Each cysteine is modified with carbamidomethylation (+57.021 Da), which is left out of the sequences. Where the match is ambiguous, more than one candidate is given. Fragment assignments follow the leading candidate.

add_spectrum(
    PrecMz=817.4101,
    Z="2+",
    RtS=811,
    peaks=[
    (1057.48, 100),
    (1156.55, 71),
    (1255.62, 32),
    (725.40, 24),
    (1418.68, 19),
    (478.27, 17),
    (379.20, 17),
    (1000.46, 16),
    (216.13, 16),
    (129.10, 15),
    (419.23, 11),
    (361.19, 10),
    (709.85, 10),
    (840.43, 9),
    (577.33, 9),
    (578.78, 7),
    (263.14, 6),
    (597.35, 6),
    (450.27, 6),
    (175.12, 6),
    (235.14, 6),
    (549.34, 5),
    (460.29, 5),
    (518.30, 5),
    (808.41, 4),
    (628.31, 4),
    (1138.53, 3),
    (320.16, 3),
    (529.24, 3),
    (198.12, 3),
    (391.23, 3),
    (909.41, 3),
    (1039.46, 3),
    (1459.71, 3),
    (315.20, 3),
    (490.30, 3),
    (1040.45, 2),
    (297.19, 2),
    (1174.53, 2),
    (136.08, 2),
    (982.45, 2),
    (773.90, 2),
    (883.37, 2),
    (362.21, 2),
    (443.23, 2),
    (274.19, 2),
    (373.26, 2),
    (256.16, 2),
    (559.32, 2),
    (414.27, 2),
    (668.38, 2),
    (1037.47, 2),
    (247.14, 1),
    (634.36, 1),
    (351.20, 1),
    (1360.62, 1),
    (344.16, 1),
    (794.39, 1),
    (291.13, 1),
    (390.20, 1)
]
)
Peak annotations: y1 +R = 175.12; y2 +V = 274.19; y3 +V = 373.26; y4 +S = 460.29; y5 +H = 597.35; y6 +A = 668.38; y7 +G = 725.40; y8 +D = 840.43; y9 +C = 1000.46; y10 +G = 1057.48; y10^2 = 529.24; y11 +V = 1156.55; y11^2 = 578.78; y12 +V = 1255.62; y12^2 = 628.31; y13 +Y = 1418.68; y13^2 = 709.85; y14^2 +K = 773.90; b2 +SK = 216.13; b3 +Y = 379.20; b4 +V = 478.27; b5 +V = 577.33; b6 +G = 634.36; b7 +C = 794.39; b8 +D = 909.41; b10 +GA = 1037.47; b11 +H = 1174.53; b13 +SV = 1360.62; b14 +V = 1459.71; y9-H2O = 982.45; y10-H2O = 1039.46; y10-NH3 = 1040.45; b2-H2O = 198.12; b3-H2O = 361.19; b5-H2O = 559.32; a3 = 351.20; a4 = 450.27; a5 = 549.34; parent-H2O^2 = 808.41; internal YV-CO = 235.14; internal VVG = 256.16; internal YV = 263.14; internal YVV = 362.21; internal KYV = 391.23; internal YVVG = 419.23; internal KYVV = 490.30; Y immonium = 136.08
Candidate: SKYVVGCDGAHSVVR (99%)
Theoretical neutral mass: 1632.8042 Da; Explained intensity: 92%; Backbone bonds with an ion: 14 of 14; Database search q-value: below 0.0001; Protein: FAD-binding domain-containing protein (SMACR_02762, A0A8S8ZFP4); Position in protein: 157-171; Organism: Sordaria macrospora; Measured neutral mass: 1632.806 Da

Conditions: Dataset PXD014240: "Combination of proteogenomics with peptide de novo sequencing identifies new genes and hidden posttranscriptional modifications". The sample material stems from Sordaria macrospora. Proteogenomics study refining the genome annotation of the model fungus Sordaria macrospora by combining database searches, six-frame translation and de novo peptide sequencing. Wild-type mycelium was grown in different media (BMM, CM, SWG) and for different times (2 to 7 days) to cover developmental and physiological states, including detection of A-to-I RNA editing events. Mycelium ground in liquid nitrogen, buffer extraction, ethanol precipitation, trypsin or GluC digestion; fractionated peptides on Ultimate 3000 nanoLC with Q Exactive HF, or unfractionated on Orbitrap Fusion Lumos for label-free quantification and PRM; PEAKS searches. The sample: strain: R19027 (wild type); genotype: wild type; genome: PRJNA391581; material: mycelium; time: 7 days; medium: BMM liquid medium; method: trypsin digestion, pH 8. Proteolytic enzyme: trypsin.